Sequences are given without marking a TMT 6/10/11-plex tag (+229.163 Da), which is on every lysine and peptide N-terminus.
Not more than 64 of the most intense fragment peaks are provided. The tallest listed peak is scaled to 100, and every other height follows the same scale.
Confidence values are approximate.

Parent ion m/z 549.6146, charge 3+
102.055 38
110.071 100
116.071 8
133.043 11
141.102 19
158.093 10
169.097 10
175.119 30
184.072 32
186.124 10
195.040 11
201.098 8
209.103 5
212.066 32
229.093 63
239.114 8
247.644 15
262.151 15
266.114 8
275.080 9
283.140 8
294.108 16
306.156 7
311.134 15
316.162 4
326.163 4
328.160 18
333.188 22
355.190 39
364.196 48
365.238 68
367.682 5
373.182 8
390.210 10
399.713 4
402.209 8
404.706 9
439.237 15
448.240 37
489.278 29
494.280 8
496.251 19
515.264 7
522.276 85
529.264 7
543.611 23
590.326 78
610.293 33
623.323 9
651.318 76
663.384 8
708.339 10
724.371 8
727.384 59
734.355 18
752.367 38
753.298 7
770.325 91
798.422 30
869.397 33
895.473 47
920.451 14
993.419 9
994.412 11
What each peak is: 102.055 = immonium E; 110.071 = immonium H; 141.102 = internal-PA-CO; 158.093 = y1-NH3; 169.097 = internal-PA; 175.119 = y1; 209.103 = internal-AH; 239.114 = internal-HT; 306.156 = internal-PAH; 355.190 = y6-H2O++; 364.196 = y6++; 365.238 = a1; 373.182 = y3-NH3; 390.210 = y3; 399.713 = y7++; 439.237 = y8-H2O++; 448.240 = y8++; 489.278 = y4; 494.280 = a2; 522.276 = b2; 529.264 = b7++; 543.611 = parent-H2O+++; 590.326 = y5; 623.323 = a3; 651.318 = b3; 724.371 = a4; 727.384 = y6; 734.355 = b4-H2O; 752.367 = b4; 798.422 = y7; 895.473 = y8; 920.451 = b6
Likeliest peptide: YEETPAHTVNTR [99%]
Elemental formula: C68[13C]4H112N19[15N]O24
Calculated mass: 1645.8263 Da
Mass error: -2.6 ppm
Matched intensity: 64%
Bond coverage: 9 of 11
Protein: Peroxiredoxin-5 (Prx5, A0A7G3WD94)

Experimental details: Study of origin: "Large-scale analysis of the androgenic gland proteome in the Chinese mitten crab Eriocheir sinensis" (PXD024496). The biological source of the sample is Eriocheir sinensis. Proteome profiling of the androgenic gland of the Chinese mitten crab, part of a genome project that combined multiple omics to study sexual development. Androgenic gland samples from three crabs were analysed with no experimental groups. Experimental condition: material: androgenic gland. The protease used was trypsin. MS instrument: Q Exactive HF | fragmentation: HCD.